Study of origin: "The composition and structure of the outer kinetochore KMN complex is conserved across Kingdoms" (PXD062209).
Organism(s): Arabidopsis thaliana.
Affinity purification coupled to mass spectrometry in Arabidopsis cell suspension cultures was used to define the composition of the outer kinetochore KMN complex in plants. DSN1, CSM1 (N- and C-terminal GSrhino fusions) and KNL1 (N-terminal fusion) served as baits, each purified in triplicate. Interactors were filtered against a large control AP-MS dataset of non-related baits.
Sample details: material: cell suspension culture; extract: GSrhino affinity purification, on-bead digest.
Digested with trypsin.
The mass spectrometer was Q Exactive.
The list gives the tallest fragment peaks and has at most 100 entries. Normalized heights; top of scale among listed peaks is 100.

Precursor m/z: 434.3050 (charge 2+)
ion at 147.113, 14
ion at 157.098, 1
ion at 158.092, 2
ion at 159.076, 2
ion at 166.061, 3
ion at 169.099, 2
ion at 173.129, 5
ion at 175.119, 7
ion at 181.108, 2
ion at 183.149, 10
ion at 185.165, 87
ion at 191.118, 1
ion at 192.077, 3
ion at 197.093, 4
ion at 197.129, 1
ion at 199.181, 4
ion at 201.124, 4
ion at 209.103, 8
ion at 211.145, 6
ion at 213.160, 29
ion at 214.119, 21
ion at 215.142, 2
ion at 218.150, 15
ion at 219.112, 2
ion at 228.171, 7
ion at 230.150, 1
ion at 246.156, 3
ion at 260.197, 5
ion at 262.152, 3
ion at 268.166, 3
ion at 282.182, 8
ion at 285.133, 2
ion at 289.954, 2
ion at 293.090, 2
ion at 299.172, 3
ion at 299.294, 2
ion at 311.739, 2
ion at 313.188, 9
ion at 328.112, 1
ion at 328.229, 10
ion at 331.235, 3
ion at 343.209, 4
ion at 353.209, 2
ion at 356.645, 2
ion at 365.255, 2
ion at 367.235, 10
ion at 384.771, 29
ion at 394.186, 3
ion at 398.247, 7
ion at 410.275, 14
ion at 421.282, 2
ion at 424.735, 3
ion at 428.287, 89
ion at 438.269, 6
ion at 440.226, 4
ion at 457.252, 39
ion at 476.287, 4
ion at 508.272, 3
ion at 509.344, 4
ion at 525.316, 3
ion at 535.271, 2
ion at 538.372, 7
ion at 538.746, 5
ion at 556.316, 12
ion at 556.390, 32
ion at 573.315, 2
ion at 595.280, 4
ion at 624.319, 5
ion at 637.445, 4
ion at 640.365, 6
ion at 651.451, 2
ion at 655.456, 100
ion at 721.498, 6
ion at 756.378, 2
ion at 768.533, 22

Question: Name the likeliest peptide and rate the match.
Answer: VIVKPIAK
ID confidence: 99%
Lower-ranked matches: none in contention

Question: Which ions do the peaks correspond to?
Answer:
y1: 147.11
y2: 218.15
y3: 331.24
y4: 428.29
y6: 655.46
y6 2+: 328.23
y7: 768.53
y7 2+: 384.77
b2: 213.16
b7: 721.50
y2-NH3: 201.12
y4-H2O: 410.28
a2: 185.17
PI-CO internal: 183.15
PI internal: 211.15
VK internal: 228.17
PIA internal: 282.18

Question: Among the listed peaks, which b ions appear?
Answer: b2 and b7.

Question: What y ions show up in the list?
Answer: y1, y2, y3, y4, y6 and y7.